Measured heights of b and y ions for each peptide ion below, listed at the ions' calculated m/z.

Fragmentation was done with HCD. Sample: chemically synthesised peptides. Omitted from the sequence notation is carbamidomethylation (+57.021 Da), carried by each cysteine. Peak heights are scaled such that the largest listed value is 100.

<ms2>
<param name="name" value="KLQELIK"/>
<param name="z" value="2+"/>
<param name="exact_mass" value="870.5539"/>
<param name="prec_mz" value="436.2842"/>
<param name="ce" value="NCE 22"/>
<peak_mz>147.113 242.186 250.147 260.197 306.689 315.695 363.231 370.245 372.237 373.281 499.287 502.324 612.372 630.382 725.456 743.466</peak_mz>
<ab>100.00 15.20 0.60 16.98 2.02 0.47 0.45 4.52 2.13 15.04 10.05 9.88 26.03 44.88 44.81 77.38</ab>
<annotation>"y(1)" "b(2)" "b(4)(2+)" "y(2)" "b(5)(2+)" "y(5)(2+)" "b(6)(2+)" "b(3)" "y(6)(2+)" "y(3)" "b(4)" "y(4)" "b(5)" "y(5)" "b(6)" "y(6)"</annotation>
</ms2>

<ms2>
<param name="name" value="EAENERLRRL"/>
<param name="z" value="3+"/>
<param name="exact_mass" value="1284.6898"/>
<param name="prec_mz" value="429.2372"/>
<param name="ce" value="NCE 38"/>
<peak_mz>132.102 201.087 222.656 279.198 288.203 357.248 499.754 543.312 557.388 578.831</peak_mz>
<ab>26.81 100.00 30.06 26.26 83.55 32.54 46.23 73.48 12.50 82.26</ab>
<annotation>"y(1)" "b(2)" "y(3)(2+)" "y(4)(2+)" "y(2)" "y(5)(2+)" "b(8)(2+)" "y(8)(2+)" "y(4)" "y(9)(2+)"</annotation>
</ms2>

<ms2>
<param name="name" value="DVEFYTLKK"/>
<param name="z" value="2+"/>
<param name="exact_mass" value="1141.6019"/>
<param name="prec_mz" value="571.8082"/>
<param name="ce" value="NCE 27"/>
<peak_mz>147.113 215.103 275.208 344.145 388.292 400.239 464.761 489.340 491.214 514.295 652.403 799.471 928.514</peak_mz>
<ab>30.86 100.00 12.04 51.12 5.85 2.79 46.58 15.37 7.72 28.34 40.87 59.08 95.36</ab>
<annotation>"y(1)" "b(2)" "y(2)" "b(3)" "y(3)" "y(6)(2+)" "y(7)(2+)" "y(4)" "b(4)" "y(8)(2+)" "y(5)" "y(6)" "y(7)"</annotation>
</ms2>

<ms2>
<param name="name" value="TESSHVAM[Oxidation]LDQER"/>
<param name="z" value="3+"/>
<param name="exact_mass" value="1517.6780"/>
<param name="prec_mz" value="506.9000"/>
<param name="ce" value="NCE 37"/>
<peak_mz>175.119 231.098 271.614 304.162 321.148 356.667 432.220 542.221 547.247 557.769 601.285 641.289 644.801 660.331 709.322 712.326 807.367 859.361 878.404 977.472 1114.531</peak_mz>
<ab>47.12 52.29 3.15 10.75 5.66 4.41 100.00 14.99 65.43 24.13 7.60 6.17 11.40 62.21 5.00 9.53 21.40 4.62 73.05 29.22 1.45</ab>
<annotation>"y(1)" "b(2)" "b(5)(2+)" "y(2)" "b(6)(2+)" "b(7)(2+)" "y(3)" "b(5)" "y(4)" "y(9)(2+)" "y(10)(2+)" "b(6)" "y(11)(2+)" "y(5)" "y(12)(2+)" "b(7)" "y(6)" "b(8)" "y(7)" "y(8)" "y(9)"</annotation>
</ms2>

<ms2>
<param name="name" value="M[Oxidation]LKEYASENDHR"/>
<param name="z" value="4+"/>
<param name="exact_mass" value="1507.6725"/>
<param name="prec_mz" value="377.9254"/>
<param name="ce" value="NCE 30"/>
<peak_mz>156.593 175.119 195.114 214.106 261.127 271.128 312.178 335.649 379.165 389.222 414.683 416.858 427.205 496.215 518.264 541.248 560.736 624.784 670.290 757.322 828.359</peak_mz>
<ab>14.95 36.77 1.26 8.61 4.65 14.88 100.00 15.62 78.66 3.49 28.71 1.57 18.62 1.98 16.83 59.77 1.20 1.57 24.37 21.89 6.90</ab>
<annotation>"y(2)(2+)" "y(1)" "b(3)(2+)" "y(3)(2+)" "b(2)" "y(4)(2+)" "y(2)" "y(5)(2+)" "y(6)(2+)" "b(3)" "y(7)(2+)" "y(10)(3+)" "y(3)" "y(8)(2+)" "b(4)" "y(4)" "y(9)(2+)" "y(10)(2+)" "y(5)" "y(6)" "y(7)"</annotation>
</ms2>

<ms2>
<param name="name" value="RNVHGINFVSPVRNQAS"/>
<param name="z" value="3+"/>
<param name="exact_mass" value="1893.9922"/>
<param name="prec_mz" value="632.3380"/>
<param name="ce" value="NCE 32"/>
<peak_mz>106.050 177.087 254.143 271.151 282.654 339.196 370.220 386.209 396.217 429.725 469.751 507.279 519.286 562.802 564.300 575.290 666.357 674.358 677.384 738.913 771.411 791.427 795.934 858.443 859.964 895.482 938.495 957.511 1037.564 1104.580 1124.596 1218.623</peak_mz>
<ab>2.42 1.63 8.83 0.86 22.17 13.79 3.96 5.91 100.00 1.73 64.06 13.44 9.27 5.57 12.08 2.62 2.57 3.04 9.14 0.68 38.31 10.96 1.20 65.92 3.56 1.08 6.34 16.69 2.69 5.22 1.11 6.13</ab>
<annotation>"y(1)" "y(2)" "b(4)(2+)" "b(2)" "b(5)(2+)" "b(6)(2+)" "b(3)" "y(7)(2+)" "b(7)(2+)" "y(8)(2+)" "b(8)(2+)" "b(4)" "b(9)(2+)" "b(10)(2+)" "b(5)" "y(5)" "y(12)(2+)" "y(6)" "b(6)" "b(13)(2+)" "y(7)" "b(7)" "b(14)(2+)" "y(8)" "b(15)(2+)" "b(16)(2+)" "b(8)" "y(9)" "b(9)" "y(10)" "b(10)" "y(11)"</annotation>
</ms2>

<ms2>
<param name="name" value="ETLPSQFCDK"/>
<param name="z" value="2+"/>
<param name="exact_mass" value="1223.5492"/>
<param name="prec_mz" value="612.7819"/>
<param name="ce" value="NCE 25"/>
<peak_mz>147.113 231.098 262.140 344.182 392.668 422.170 441.195 497.737 528.266 548.261 569.239 656.325 697.297 784.329 803.393 881.382 994.466 1095.514</peak_mz>
<ab>1.24 11.74 1.88 3.47 0.19 4.24 94.78 22.49 0.14 0.15 8.05 0.17 4.73 11.50 0.17 100.00 7.91 0.42</ab>
<annotation>"y(1)" "b(2)" "y(2)" "b(3)" "y(6)(2+)" "y(3)" "y(7)(2+)" "y(8)(2+)" "b(5)" "y(9)(2+)" "y(4)" "b(6)" "y(5)" "y(6)" "b(7)" "y(7)" "y(8)" "y(9)"</annotation>
</ms2>